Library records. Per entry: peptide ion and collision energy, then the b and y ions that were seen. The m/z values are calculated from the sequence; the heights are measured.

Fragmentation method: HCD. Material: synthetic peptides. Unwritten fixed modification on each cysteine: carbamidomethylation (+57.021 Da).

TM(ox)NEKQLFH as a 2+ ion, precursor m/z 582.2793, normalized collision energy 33
156.077:100 y1
249.090:12 b2
303.145:17 y2
363.133:4 b3
416.229:5 y3
458.238:7 y7(2+)
492.176:6 b4
531.755:10 y8(2+)
544.288:3 y4
672.383:8 y5
748.329:5 b6
801.425:5 y6
861.413:5 b7
915.468:18 y7
1008.482:7 b8

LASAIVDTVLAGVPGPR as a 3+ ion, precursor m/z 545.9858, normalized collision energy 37
175.119:7 y1
185.128:24 b2
213.627:15 y4(2+)
272.160:14 b3
329.193:10 y3
343.198:16 b4
426.246:100 y4
456.282:12 b5
525.314:12 y5
555.350:5 b6
582.336:86 y6
653.373:75 y7
766.457:56 y8
771.425:14 b8
1081.600:7 y11

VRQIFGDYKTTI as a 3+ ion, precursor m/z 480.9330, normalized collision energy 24
132.102:14 y1
192.621:2 b3(2+)
233.150:3 y2
249.163:4 b4(2+)
256.177:3 b2
313.181:4 y5(2+)
322.698:6 b5(2+)
334.197:1 y3
351.208:3 b6(2+)
370.695:3 y6(2+)
384.235:19 b3
399.206:3 y7(2+)
408.722:4 b7(2+)
462.292:12 y4
472.740:9 y8(2+)
490.253:1 b8(2+)
497.319:100 b4
604.825:6 b10(2+)
625.356:22 y5
644.388:19 b5
655.349:19 b11(2+)
671.362:2 y11(2+)
701.409:6 b6
740.383:11 y6
797.404:53 y7
816.436:7 b7
944.472:8 y8
979.500:3 b8
1107.595:1 b9

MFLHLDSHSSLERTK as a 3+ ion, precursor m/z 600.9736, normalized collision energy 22
147.113:11 y1
248.160:4 y2
279.116:40 b2
392.200:11 b3
404.262:5 y3
410.730:5 y7(2+)
491.234:25 b8(2+)
522.775:85 y9(2+)
529.259:18 b4
533.304:6 y4
534.750:23 b9(2+)
580.289:29 y10(2+)
636.831:45 y11(2+)
642.343:7 b5
646.388:6 y5
699.330:8 b12(2+)
705.360:98 y12(2+)
733.420:17 y6
757.370:37 b6
761.902:100 y13(2+)
820.452:23 y7
827.904:8 b14(2+)
835.436:42 y14(2+)
844.402:14 b7

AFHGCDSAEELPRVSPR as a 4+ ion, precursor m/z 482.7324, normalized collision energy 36
175.119:12 y1
219.113:1 b2
272.172:5 y2
287.116:1 b5(2+)
307.690:2 y5(2+)
344.629:4 b6(2+)
356.172:13 b3
356.217:36 y6(2+)
359.204:6 y3
388.145:4 b7(2+)
412.759:44 y7(2+)
413.193:7 b4
458.272:9 y4
477.280:63 y8(2+)
541.801:100 y9(2+)
570.606:1 y15(3+)
573.224:9 b5
577.320:61 y10(2+)
614.373:1 y5
620.836:20 y11(2+)
678.349:5 y12(2+)
688.251:13 b6
711.426:2 y6
775.283:9 b7
786.875:4 y14(2+)
846.320:3 b8